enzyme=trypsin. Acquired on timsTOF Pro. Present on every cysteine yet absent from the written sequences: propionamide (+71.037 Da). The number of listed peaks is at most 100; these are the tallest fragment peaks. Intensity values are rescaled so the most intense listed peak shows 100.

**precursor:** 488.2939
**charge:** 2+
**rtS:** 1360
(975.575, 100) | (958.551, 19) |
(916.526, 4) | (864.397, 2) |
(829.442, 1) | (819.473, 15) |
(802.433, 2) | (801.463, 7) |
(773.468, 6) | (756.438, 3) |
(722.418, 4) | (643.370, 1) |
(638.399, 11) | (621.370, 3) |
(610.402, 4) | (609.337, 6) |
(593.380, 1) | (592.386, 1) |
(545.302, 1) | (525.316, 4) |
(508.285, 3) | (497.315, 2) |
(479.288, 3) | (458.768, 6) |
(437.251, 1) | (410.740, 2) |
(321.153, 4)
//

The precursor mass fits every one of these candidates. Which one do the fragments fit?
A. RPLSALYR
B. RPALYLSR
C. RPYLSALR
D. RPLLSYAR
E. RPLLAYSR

Best fit: A
Matched b and y ions by option: 6 for A, 3 for B, 3 for C, 4 for D and 4 for E.

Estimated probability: 0.99
What each peak is: 609.337 -> y5, 722.418 -> y6, 819.473 -> y7, 525.316 -> b5, 638.399 -> b6, 801.463 -> b7, 321.153 -> y2-NH3, 437.251 -> b4-NH3, 508.285 -> b5-NH3, 621.370 -> b6-NH3, 610.402 -> a6, 773.468 -> a7, 479.288 -> p-H2O(2+), 975.575 -> p